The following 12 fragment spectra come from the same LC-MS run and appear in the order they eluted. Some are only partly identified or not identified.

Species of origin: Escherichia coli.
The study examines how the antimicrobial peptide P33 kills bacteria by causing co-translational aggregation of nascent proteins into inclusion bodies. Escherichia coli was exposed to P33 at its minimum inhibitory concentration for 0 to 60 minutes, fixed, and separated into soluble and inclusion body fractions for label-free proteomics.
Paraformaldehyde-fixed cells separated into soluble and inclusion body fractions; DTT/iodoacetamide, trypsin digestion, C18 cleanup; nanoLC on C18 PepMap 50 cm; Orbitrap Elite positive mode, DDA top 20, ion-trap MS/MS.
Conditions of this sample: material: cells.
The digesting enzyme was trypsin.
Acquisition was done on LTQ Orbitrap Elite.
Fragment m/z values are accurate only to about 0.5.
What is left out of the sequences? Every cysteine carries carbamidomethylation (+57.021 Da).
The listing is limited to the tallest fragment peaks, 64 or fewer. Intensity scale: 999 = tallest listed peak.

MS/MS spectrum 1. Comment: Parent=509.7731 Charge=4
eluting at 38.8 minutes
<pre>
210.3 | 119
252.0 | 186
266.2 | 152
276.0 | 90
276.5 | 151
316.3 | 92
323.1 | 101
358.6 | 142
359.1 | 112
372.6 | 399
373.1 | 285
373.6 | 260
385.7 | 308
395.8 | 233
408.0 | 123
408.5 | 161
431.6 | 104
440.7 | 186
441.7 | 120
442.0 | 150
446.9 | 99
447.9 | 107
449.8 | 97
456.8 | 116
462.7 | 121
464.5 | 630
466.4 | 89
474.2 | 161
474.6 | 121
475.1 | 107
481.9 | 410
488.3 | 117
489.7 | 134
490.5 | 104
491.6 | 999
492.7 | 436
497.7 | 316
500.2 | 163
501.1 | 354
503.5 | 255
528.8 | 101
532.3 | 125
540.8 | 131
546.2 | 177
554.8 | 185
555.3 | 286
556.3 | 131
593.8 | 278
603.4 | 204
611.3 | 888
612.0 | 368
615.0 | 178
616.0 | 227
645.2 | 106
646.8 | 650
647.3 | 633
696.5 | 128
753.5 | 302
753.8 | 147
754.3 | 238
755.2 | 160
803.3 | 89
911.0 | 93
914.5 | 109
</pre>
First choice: RNM(ox)INVALNN(deam)GTLQHPVK
Conf.: about even
Could also be: RNM(ox)INVALNNGTLQ(deam)HPVK (less likely)
Peak annotations, assuming the first:
y9²⁺	497.7
y10²⁺	554.8
y11²⁺	611.3
y12²⁺	646.8
y13²⁺	696.5
y14²⁺	753.5
b4²⁺	266.2
b5	645.2
b5²⁺	323.1
b6²⁺	372.6

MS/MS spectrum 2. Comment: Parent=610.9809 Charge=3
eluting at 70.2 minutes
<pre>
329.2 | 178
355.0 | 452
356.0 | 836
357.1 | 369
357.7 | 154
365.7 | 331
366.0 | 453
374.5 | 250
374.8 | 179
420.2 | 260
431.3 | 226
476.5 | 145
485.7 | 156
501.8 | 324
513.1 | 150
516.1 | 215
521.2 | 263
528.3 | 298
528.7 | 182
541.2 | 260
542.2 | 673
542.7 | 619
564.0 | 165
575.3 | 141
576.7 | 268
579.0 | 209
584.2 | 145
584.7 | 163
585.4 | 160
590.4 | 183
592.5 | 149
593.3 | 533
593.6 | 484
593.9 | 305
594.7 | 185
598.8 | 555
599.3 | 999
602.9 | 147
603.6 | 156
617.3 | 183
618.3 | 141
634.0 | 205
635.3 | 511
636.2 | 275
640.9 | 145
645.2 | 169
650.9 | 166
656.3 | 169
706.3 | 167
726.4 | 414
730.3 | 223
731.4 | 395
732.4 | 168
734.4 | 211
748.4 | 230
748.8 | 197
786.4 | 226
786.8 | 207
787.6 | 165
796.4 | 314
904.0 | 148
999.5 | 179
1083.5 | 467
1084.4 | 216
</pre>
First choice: IKN(deam)GEYTYIINTTSGR
Conf.: highly likely
Peak annotations:
y4	420.2
y5	521.2
y6	635.3
y7	748.4
y7²⁺	374.8
y8²⁺	431.3
b8²⁺	485.7
b9	1083.5
b9²⁺	542.2
b10²⁺	599.3
y6-H2O	617.3
y7-NH3	731.4
a3	329.2
b6 or b12²⁺	706.3
y6+i	636.2
y7-NH3+i	732.4
b9+i	1084.4

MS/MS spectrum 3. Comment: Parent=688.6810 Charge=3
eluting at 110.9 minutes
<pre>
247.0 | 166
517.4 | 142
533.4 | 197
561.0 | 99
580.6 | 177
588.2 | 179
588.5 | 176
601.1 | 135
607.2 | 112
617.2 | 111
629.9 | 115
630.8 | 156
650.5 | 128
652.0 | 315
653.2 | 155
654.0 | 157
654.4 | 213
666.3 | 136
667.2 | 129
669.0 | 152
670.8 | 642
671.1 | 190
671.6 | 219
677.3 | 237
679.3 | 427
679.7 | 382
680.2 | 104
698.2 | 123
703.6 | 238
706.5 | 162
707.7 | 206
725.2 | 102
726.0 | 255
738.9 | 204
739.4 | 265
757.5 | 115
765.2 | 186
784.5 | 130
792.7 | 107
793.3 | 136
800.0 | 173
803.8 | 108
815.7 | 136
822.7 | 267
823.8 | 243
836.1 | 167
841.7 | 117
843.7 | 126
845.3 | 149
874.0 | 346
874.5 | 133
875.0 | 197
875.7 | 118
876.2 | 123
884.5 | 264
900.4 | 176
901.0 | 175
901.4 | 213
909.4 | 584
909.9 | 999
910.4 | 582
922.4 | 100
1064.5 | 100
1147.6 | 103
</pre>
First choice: VFAYATHPIFSGNAAN(deam)NLR
Conf.: about even
Could also be: VFAYATHPIFSGNAANN(deam)LR (about even)
Peak annotations, assuming the first:
y4	517.4
y5	588.2
y10	1064.5
y13²⁺	706.5
y15²⁺	792.7
y16²⁺	874.0
y17²⁺	909.9
b2	247.0
b10	1147.6
b13²⁺	703.6
b14²⁺	738.9

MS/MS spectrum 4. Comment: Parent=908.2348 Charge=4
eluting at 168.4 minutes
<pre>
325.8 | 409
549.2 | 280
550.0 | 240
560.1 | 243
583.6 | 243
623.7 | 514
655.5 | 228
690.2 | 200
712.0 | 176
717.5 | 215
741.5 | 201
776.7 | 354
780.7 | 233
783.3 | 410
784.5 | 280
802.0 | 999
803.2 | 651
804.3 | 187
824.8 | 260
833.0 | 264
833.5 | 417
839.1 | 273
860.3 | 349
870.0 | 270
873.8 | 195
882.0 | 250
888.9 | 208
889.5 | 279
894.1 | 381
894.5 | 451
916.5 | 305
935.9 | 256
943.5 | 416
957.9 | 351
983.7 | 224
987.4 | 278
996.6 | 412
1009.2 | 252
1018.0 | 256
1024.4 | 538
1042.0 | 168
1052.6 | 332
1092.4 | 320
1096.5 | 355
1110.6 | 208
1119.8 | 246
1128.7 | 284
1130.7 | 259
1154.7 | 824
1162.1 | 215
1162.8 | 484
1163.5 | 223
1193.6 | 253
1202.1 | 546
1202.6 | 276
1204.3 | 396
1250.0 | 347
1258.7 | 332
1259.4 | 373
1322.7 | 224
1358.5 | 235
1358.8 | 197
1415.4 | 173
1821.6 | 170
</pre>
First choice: not identified

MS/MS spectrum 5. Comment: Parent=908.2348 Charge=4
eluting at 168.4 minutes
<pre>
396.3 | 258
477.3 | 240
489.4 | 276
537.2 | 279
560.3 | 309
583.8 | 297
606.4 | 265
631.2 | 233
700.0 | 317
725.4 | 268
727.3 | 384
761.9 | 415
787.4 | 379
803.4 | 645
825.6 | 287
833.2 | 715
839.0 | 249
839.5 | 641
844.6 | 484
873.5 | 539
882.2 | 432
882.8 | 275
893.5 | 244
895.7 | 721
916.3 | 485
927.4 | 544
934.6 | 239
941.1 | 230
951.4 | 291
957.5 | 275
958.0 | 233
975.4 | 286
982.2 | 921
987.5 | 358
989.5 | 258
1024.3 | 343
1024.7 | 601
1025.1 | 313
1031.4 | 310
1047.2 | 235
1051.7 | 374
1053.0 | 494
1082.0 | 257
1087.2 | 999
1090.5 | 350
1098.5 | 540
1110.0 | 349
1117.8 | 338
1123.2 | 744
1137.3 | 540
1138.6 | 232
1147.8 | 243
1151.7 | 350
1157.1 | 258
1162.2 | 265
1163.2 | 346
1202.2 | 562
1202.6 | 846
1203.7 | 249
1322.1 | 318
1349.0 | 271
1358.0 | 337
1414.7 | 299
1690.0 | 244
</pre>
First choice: VAGEALSRPVVSDGLVLIHTSN(deam)GQLQALNEADGAVK
Conf.: more likely than not
Could also be: VAGEALSRPVVSDGLVLIHTSNGQ(deam)LQALNEADGAVK (less likely); VAGEALSRPVVSDGLVLIHTSNGQLQ(deam)ALNEADGAVK (less likely)
Peak annotations, assuming the first:
y5	489.4
y6	560.3
y8	803.4
y9	916.3
y10	987.5
y18²⁺	927.4
y21²⁺	1090.5
y21³⁺	727.3
b12²⁺	583.8
b19²⁺	957.5
b21²⁺	1051.7
b26²⁺	1322.1
b27²⁺	1358.0
b30³⁺	1024.3
b35³⁺	1162.2
b28²⁺ or y28-H2O²⁺	1414.7

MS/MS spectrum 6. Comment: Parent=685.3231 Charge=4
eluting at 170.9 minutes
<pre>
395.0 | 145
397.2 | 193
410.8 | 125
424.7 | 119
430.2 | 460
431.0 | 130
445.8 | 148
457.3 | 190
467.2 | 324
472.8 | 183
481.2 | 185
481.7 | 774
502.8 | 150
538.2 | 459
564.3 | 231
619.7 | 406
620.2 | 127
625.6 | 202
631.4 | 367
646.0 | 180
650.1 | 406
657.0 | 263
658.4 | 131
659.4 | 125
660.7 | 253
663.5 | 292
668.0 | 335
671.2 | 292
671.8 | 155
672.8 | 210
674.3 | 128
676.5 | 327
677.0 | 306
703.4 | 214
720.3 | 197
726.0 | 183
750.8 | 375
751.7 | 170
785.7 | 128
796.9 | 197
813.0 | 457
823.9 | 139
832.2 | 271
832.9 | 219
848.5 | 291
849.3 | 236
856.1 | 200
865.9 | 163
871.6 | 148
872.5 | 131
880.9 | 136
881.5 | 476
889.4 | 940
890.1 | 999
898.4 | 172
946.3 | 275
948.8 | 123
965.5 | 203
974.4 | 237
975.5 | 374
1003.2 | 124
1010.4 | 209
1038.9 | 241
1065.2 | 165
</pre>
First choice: FRPYVGAGINYTTFFDN(deam)GFNDHGK
Conf.: more likely than not
Could also be: FRPYVGAGINYTTFFDNGFN(deam)DHGK (less likely)
Peak annotations, assuming the first:
y8	889.4
y13²⁺	750.8
y16²⁺	946.3
y16³⁺	631.4
b4	564.3
b5	663.5
b8	848.5
b9²⁺	481.7
b6-NH3	703.4
y11²⁺ or y17³⁺	650.1

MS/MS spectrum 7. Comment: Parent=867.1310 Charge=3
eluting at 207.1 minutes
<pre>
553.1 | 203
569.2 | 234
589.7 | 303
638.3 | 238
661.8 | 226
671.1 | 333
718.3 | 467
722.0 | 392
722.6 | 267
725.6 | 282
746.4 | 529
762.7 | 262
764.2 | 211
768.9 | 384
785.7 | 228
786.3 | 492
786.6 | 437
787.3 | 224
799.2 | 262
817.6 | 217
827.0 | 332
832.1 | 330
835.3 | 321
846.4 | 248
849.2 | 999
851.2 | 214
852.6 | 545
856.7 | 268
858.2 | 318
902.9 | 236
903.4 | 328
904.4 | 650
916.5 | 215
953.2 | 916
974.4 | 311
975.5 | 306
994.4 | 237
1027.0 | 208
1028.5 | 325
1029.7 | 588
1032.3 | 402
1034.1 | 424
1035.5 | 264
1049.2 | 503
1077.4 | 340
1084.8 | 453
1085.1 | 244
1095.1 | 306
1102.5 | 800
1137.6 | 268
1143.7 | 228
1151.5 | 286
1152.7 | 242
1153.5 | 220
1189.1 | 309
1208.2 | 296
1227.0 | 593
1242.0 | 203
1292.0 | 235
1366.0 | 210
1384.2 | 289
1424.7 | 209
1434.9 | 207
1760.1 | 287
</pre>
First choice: ALIVTDRFLFNN(deam)GYADQITSVLK
Conf.: more likely than not
Could also be: ALIVTDRFLFN(deam)NGYADQITSVLK (less likely)
Peak annotations, assuming the first:
y8	903.4
y9	974.4
y10	1137.6
y10²⁺	569.2
y14²⁺	786.3
y17²⁺	994.4
y19²⁺	1102.5
y20²⁺	1151.5
y21²⁺	1208.2
b8	916.5
b9	1029.7
b15²⁺	849.2
b18²⁺	1027.0
b19²⁺	1077.4
b22²⁺	1227.0

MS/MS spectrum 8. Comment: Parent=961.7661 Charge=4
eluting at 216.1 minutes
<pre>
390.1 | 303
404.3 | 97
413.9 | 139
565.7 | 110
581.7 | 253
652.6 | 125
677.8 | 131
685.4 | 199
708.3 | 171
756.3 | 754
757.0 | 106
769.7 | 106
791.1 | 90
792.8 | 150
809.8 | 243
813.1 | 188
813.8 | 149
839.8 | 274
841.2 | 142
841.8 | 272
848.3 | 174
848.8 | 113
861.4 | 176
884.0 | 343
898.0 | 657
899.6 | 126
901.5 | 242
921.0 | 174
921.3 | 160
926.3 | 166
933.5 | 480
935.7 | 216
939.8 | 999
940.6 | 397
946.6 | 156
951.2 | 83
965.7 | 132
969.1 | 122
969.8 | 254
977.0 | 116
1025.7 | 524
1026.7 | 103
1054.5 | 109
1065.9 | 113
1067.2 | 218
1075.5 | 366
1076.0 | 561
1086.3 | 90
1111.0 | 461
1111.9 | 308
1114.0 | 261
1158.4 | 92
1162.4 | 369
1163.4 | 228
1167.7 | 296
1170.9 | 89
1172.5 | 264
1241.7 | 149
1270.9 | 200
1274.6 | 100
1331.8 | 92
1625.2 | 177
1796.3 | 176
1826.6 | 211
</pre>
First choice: VINVIN(deam)GKTDTLLEIAVLPLDSYAKPDIEANYQGR
Conf.: more likely than not
Could also be: VIN(deam)VINGKTDTLLEIAVLPLDSYAKPDIEANYQGR (less likely)
Peak annotations, assuming the first:
y6	708.3
y18²⁺	1025.7
y19²⁺	1075.5
y20²⁺	1111.0
b14²⁺	756.3
b15²⁺	813.1
b16²⁺	848.8
b17²⁺	898.0
b27³⁺	965.7
y8-NH3	933.5
y21-H2O²⁺	1158.4
b34-H2O²⁺	1826.6
b8 or b16-H2O²⁺	839.8
y17²⁺ or y26³⁺	969.1
y10 or b32³⁺	1162.4

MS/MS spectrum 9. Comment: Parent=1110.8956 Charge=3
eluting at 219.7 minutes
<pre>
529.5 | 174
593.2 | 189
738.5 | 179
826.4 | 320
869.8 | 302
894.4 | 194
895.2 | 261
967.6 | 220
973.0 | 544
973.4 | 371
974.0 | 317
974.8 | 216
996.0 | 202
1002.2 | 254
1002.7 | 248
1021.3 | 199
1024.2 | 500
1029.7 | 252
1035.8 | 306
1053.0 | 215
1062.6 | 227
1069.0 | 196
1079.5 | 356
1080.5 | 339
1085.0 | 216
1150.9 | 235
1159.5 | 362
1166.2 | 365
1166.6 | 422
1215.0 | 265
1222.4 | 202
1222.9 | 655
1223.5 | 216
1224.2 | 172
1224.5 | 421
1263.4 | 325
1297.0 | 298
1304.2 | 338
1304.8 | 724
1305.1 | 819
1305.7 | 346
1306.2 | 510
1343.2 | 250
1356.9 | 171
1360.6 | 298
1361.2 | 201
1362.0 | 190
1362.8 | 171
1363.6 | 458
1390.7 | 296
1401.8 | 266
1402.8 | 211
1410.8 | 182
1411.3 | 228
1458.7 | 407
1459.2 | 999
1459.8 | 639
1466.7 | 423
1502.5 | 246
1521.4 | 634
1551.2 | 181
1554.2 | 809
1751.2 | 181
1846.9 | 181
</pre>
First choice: LLTSPVLYN(deam)GNLVVGDSEGYLHWINVEDGR
Conf.: more likely than not
Could also be: LLTSPVLYNGN(deam)LVVGDSEGYLHWINVEDGR (less likely)
Peak annotations, assuming the first:
y11	1401.8
y12	1458.7
y15²⁺	895.2
y16	1846.9
y17²⁺	973.4
y19²⁺	1079.5
y22²⁺	1222.9
y23²⁺	1304.2
y23³⁺	869.8
y24²⁺	1360.6
y26²⁺	1459.2
y26³⁺	973.0
y27²⁺	1502.5
y27³⁺	1002.2
y28³⁺	1035.8
b9	1002.7
y11+i	1402.8

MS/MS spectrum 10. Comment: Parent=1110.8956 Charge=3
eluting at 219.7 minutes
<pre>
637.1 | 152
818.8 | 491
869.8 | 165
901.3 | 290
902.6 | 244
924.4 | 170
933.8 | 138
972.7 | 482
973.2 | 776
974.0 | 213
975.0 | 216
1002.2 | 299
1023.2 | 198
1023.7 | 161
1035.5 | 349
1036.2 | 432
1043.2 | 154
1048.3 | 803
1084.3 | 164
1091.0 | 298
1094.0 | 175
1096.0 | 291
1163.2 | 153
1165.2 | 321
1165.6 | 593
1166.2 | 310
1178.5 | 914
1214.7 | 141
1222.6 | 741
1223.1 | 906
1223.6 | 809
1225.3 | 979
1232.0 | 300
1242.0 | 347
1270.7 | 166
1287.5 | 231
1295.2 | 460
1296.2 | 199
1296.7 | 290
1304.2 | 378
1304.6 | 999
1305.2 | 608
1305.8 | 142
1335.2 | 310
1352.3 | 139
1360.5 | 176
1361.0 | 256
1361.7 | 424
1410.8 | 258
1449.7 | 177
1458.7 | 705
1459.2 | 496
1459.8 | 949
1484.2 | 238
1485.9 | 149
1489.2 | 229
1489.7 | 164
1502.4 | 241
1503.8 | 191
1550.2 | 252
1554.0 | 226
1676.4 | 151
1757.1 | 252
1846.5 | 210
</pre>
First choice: LLTSPVLYNGNLVVGDSEGYLHWIN(deam)VEDGR
Conf.: about even
Peak annotations:
y12	1459.8
y16²⁺	924.4
y17²⁺	974.0
y18²⁺	1023.7
y21²⁺	1165.6
y22²⁺	1223.1
y23²⁺	1304.2
y24²⁺	1361.0
y26²⁺	1458.7
y27²⁺	1502.4
y27³⁺	1002.2
y28³⁺	1035.5
b28²⁺	1550.2
y26-H2O²⁺	1449.7
b21-H2O²⁺	1094.0

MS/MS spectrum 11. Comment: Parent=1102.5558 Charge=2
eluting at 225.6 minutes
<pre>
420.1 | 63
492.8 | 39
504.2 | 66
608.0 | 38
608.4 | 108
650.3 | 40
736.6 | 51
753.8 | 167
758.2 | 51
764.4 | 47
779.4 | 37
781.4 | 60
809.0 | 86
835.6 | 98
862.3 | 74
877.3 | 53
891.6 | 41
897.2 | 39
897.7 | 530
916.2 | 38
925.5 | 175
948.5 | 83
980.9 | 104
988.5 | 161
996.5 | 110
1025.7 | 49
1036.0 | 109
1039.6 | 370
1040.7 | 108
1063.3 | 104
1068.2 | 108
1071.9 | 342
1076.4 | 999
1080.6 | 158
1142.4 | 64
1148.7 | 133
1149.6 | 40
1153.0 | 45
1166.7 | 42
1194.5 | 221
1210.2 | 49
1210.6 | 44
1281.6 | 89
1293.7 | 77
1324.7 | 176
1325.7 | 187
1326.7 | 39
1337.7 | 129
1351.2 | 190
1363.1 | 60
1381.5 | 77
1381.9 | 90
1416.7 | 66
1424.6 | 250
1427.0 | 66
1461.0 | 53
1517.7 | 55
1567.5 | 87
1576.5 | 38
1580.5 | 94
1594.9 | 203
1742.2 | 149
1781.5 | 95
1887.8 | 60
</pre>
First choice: NSNFFGLVDGLN(deam)FAVQYLGK
Conf.: about even
Peak annotations:
y5	608.4
y8	925.5
y11	1210.6
y12	1325.7
y13	1424.6
y15	1594.9
b17	1887.8
b6-NH3	650.3
b8-NH3	862.3
y12+i	1326.7

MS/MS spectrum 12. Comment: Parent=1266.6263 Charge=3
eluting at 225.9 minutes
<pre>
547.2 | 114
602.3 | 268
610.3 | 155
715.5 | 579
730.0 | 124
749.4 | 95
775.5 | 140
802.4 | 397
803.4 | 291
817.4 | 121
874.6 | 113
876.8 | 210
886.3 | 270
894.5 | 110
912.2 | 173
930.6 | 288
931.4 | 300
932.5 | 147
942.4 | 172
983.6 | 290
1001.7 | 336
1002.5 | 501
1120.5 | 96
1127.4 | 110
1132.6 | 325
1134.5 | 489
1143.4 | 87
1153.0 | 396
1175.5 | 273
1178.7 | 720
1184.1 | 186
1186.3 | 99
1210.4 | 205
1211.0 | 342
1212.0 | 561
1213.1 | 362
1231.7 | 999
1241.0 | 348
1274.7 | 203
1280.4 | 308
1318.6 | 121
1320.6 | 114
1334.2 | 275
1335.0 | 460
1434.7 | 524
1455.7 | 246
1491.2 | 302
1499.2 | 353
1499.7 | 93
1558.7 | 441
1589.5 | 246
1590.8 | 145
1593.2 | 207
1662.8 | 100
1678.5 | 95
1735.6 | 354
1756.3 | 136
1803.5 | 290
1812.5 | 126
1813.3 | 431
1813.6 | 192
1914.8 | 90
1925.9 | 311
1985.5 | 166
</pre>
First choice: SEN(deam)GLLTTIACGPTGEVNYALEGAVFMAGASIQWLR
Conf.: about even
Peak annotations:
y4	602.3
y5	715.5
y6	802.4
y9	1001.7
y10	1132.6
y28²⁺	1491.2
b8	817.4
b23²⁺	1175.5
b24²⁺	1211.0
b30²⁺	1499.2
b33²⁺	1662.8
b34²⁺	1756.3
b35²⁺	1812.5
b15-H2O	1455.7
b35-H2O²⁺	1803.5
y8 or b9	930.6
y27²⁺ or b28²⁺	1434.7